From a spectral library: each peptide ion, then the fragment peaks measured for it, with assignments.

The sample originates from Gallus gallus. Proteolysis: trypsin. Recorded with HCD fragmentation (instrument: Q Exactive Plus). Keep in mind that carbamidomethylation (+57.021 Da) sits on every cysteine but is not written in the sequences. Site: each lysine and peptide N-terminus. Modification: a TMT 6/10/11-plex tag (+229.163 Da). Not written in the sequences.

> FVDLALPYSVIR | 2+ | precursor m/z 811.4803
mz:116.070 ab:4
mz:120.080 ab:4 imm. F
mz:136.075 ab:4 imm. Y
mz:156.113 ab:9
mz:158.092 ab:6 y1-17
mz:158.130 ab:3
mz:162.749 ab:4
mz:162.761 ab:6
mz:167.173 ab:3
mz:169.132 ab:5
mz:175.118 ab:55 y1
mz:176.159 ab:11
mz:188.159 ab:13
mz:197.128 ab:5
mz:226.867 ab:3
mz:229.166 ab:6
mz:230.169 ab:100 cleaved tag
mz:233.128 ab:12 internal PY-28
mz:261.123 ab:9 internal PY
mz:271.173 ab:16 y2-17
mz:288.202 ab:12 y2
mz:330.143 ab:24 internal PYS-18
mz:348.154 ab:12 internal PYS
mz:348.239 ab:4
mz:349.242 ab:32 a1
mz:376.277 ab:5
mz:377.237 ab:64 b1
mz:429.213 ab:12
mz:444.774 ab:7
mz:447.221 ab:7 internal PYSV
mz:448.311 ab:14 a2
mz:457.273 ab:5 y4-17
mz:474.305 ab:4 y4
mz:476.304 ab:24 b2
mz:532.218 ab:4
mz:532.309 ab:4
mz:560.306 ab:6 internal PYSVI
mz:590.330 ab:4
mz:591.331 ab:93 b3
mz:689.915 ab:4
mz:699.379 ab:4
mz:704.415 ab:35 b4
mz:717.388 ab:20 y6-17
mz:734.415 ab:43 y6
mz:768.065 ab:4
mz:774.447 ab:5
mz:775.451 ab:82 b5
mz:802.469 ab:20 p-18(2+)
mz:847.497 ab:16 y7
mz:860.546 ab:4 a6
mz:888.534 ab:94 b6
mz:903.461 ab:4
mz:918.535 ab:24 y8
mz:1031.619 ab:89 y9
mz:1096.751 ab:4
mz:1129.610 ab:4 y10-17
mz:1146.647 ab:40 y10
mz:1217.654 ab:5
mz:1245.710 ab:47 y11
mz:1374.737 ab:4
mz:1392.782 ab:23
mz:1446.777 ab:12
mz:1463.822 ab:49
mz:1464.818 ab:100
Confidence: very strong

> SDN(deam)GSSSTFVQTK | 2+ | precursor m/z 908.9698
mz:100.991 ab:15
mz:100.998 ab:36
mz:101.053 ab:8
mz:120.081 ab:7 imm. F
mz:138.055 ab:11
mz:175.119 ab:5
mz:175.157 ab:7
mz:176.160 ab:10
mz:188.160 ab:9
mz:230.170 ab:98 cleaved tag
mz:289.207 ab:8 a1
mz:317.203 ab:15 b1
mz:335.213 ab:5
mz:359.214 ab:5
mz:376.275 ab:47 y1
mz:432.229 ab:43 b2
mz:475.274 ab:4
mz:477.322 ab:58 y2
mz:477.386 ab:5
mz:546.253 ab:7
mz:547.255 ab:100 b3
mz:588.359 ab:7 y3-17
mz:604.274 ab:8 b4
mz:605.380 ab:50 y3
mz:663.314 ab:7 a5
mz:691.310 ab:9 b5
mz:704.452 ab:25 y4
mz:750.344 ab:5 a6
mz:778.343 ab:10 b6
mz:830.893 ab:5
mz:851.509 ab:19 y5
mz:865.374 ab:9 b7
mz:884.964 ab:4
mz:886.447 ab:4
mz:886.962 ab:14
mz:890.970 ab:5
mz:891.451 ab:5
mz:893.972 ab:10
mz:899.964 ab:60 p-18(2+)
mz:938.414 ab:5
mz:948.412 ab:12 b8-18
mz:952.561 ab:10 y6
mz:966.417 ab:22 b8
mz:1039.592 ab:6 y7
mz:1085.500 ab:8 a9
mz:1095.483 ab:9 b9-18
mz:1113.488 ab:30 b9
mz:1114.509 ab:7
mz:1126.629 ab:13 y8
mz:1184.546 ab:8
mz:1212.558 ab:39 b10
mz:1213.591 ab:6
mz:1270.682 ab:43 y10
mz:1340.606 ab:24 b11
mz:1376.111 ab:4
mz:1385.697 ab:15 y11
mz:1441.648 ab:13 b12
mz:1459.638 ab:6
mz:1500.709 ab:5 y12
mz:1587.740 ab:13
mz:1641.749 ab:10
mz:1657.759 ab:5
mz:1658.808 ab:26
mz:1659.807 ab:50
Confidence: very strong